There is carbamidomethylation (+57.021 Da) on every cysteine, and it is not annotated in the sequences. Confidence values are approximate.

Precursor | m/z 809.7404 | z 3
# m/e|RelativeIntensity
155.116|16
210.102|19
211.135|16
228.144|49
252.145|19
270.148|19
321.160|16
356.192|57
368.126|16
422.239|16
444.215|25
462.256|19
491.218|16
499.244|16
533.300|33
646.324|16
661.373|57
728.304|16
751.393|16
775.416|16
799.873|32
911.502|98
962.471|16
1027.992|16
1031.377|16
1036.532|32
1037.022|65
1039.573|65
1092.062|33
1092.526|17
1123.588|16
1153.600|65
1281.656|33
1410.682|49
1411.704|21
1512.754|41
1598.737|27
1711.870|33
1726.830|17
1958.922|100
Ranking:
* NLQLSCLSTEQNQHLQASLSR | 99%
Mods: only the fixed ones | Formula: C99H167N33O36S | Theoretical neutral mass: 2426.1972 Da | Mass error: +0.9 ppm
Assignments:
y17 1958.922
y8 911.502
y10 1153.600
y9 1039.573
y6 661.373
b3 356.192
y12 1410.682
y5 533.300
y11 1281.656
y15 1711.870
y18-17^2+ 1027.992

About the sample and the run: organism=Mus musculus. The study asks how dysbiosis (altered gut flora, for example after antibiotic treatment) changes protein levels in mouse liver and kidney, focusing on drug-metabolizing enzymes and transporters relevant to pharmacokinetics. Digestion was done with trypsin. The spectra were recorded on TripleTOF 5600.